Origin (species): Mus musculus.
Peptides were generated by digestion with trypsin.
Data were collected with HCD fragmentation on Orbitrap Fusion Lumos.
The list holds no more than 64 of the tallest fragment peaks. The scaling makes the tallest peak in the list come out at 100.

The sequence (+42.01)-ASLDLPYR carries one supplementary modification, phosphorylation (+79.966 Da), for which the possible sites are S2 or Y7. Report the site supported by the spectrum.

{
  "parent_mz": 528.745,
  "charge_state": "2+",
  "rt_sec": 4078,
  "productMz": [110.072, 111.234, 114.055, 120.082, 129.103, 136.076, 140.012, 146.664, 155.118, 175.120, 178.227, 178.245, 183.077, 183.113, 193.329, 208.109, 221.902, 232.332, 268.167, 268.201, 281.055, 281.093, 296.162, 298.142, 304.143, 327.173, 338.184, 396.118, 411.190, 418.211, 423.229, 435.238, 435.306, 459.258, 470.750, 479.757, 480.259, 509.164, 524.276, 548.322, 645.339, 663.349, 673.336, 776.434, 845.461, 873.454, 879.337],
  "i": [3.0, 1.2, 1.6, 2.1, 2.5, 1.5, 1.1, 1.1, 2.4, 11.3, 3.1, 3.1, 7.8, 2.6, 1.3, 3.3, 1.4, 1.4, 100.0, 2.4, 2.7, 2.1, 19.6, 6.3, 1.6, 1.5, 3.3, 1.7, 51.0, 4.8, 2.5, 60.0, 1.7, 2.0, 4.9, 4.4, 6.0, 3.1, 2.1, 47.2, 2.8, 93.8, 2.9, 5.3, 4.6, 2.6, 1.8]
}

The site is S2: (+42.01)-AS(+79.97)LDLPYR. It is S2, and not Y7, that fits y3 at 435.238, y4 at 548.322 and y5 at 663.349.

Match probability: 0.99
Annotated peaks: 175.120 y1 +R, 338.184 y2 +Y, 435.238 y3 +P, 548.322 y4 +L, 663.349 y5 +D, 776.434 y6 +L, 114.055 b1 +(+42.01)-A, 281.055 b2 +S(+79.97), 509.164 b4 +LD, 418.211 y3-NH3, 645.339 y5-H2O, 845.461 y7-H3PO4, 423.229 y7-H3PO4 2+, 183.077 b2-H3PO4, 296.162 b3-H3PO4, 411.190 b4-H3PO4, 524.276 b5-H3PO4, 479.757 prec-H3PO4 2+, 281.093 internal S(+79.97)L, 396.118 internal S(+79.97)LD, 136.076 immonium Y